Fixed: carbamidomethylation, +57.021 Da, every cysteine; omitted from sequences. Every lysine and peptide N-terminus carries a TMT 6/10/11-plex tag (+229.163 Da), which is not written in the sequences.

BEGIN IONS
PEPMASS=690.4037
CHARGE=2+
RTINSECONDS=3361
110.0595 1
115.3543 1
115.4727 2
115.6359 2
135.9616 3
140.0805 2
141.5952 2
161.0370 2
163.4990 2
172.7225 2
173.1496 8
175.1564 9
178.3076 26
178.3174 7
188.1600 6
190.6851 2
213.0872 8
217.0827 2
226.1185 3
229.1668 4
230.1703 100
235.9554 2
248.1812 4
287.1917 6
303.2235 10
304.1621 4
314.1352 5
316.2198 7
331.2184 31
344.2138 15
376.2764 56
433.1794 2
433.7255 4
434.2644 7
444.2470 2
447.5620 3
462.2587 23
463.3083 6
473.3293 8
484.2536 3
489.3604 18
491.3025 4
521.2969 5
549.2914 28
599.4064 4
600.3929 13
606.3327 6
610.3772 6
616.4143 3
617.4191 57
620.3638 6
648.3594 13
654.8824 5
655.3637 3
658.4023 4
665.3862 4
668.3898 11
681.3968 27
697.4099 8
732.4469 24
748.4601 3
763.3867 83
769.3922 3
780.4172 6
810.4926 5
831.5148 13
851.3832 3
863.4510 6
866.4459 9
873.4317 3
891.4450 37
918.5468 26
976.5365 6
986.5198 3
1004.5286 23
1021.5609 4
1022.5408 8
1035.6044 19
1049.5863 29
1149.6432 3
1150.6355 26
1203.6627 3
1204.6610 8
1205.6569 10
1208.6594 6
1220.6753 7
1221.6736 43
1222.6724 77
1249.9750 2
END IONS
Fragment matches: 376.2764 (y1 +K), 489.3604 (y2 +L), 617.4191 (y3 +Q), 732.4469 (y4 +D), 831.5148 (y5 +V), 918.5468 (y6 +S), 1049.5863 (y7 +M), 331.2184 (b1 +T), 462.2587 (b2 +M), 549.2914 (b3 +S), 648.3594 (b4 +V), 763.3867 (b5 +D), 891.4450 (b6 +Q), 1004.5286 (b7 +L), 599.4064 (y3-H2O), 600.3929 (y3-NH3), 444.2470 (b2-H2O), 873.4317 (b6-H2O), 986.5198 (b7-H2O), 303.2235 (a1), 434.2644 (a2), 521.2969 (a3), 620.3638 (a4), 863.4510 (a6), 976.5365 (a7), 681.3968 (precursor-H2O(2+)), 230.1703 (cleaved tag)
Call: TMSVDQLK (firm, 99%)
Modified residues: only the fixed ones
Calculated monoisotopic mass: 1378.7896 Da
Precursor error: +2.4 ppm
Backbone bonds with an ion: 7 of 7
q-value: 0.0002
Precursor neutral mass: 1378.793 Da
Order taken from the database: none
Probably mixed in: NPQLSFSK, 2+, precursor 689.91. Ions: 463.3083 (y2), 610.3772 (y3), 697.4099 (y4), 810.4926 (y5), 1035.6044 (y7)

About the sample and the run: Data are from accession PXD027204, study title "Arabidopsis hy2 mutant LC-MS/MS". The material is from Arabidopsis thaliana. Conditions of this sample: strain: Col-4; material: seedlings; genotype: wild type; medium: half-strength Murashige and Skoog, 1% sucrose, agar; fraction: 5. Peptides were generated by digestion with trypsin. Mass spectrometer: Orbitrap Fusion Lumos. Fragmentation method: HCD.